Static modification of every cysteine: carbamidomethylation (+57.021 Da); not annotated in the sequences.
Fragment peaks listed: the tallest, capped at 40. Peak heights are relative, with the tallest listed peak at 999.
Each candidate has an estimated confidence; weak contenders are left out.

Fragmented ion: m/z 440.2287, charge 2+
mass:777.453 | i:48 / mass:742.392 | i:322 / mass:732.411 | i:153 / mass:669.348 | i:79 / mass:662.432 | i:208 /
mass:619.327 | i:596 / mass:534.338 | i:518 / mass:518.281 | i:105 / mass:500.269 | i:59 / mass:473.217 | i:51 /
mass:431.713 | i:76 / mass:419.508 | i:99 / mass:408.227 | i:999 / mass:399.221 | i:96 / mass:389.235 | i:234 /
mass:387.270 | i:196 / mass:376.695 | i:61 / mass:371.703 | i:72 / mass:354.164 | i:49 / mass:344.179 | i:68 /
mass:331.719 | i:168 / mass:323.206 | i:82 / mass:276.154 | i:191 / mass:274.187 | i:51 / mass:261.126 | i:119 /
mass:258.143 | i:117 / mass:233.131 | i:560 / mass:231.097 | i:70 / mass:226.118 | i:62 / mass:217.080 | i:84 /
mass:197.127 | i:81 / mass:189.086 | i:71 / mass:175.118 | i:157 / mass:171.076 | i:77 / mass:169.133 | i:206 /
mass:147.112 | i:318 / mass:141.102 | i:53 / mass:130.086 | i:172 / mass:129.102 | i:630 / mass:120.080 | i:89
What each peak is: 147.112 = y(1)+ +K | 276.154 = y(2)+ +E | 389.235 = y(3)+ +L | 518.281 = y(4)+ +Q(deam) | 619.327 = y(5)+ +T | 261.126 = b(2)+ +IM(ox) | 129.102 = y(1)-H2O+ | 130.086 = y(1)-NH3+ | 258.143 = y(2)-H2O+ | 500.269 = y(4)-H2O+ | 197.127 = b(2)-CH4SO+ | 669.348 = b(6)-CH4SO+ | 233.131 = a(2)+ | 408.227 = precursor-CH4SO++ | 431.713 = precursor-NH3++ | 344.179 = TQ(deam)L internal
Suggested sequence: IM(ox)TQ(deam)LEK (prob. 0.98)
Elemental formula: C37H66N8O14S
Theoretical neutral mass: 878.4419 Da
Precursor error: +1.1 ppm
Intensity explained: 59%
Bond coverage: 5 of 6
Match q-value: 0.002
From protein: Argonaute protein wago-1 (wago-1, Q21770)
Residues: 583-589
Protein's organism: Caenorhabditis elegans

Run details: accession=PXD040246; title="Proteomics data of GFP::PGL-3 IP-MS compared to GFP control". Sample origin: Caenorhabditis elegans. Sample details: material: embryos; treatment: heat stress (26 °C); extract: GFP-Trap immunoprecipitation. Protease for the digest: trypsin. Mass spectrometer Orbitrap Exploris 480, fragmentation HCD.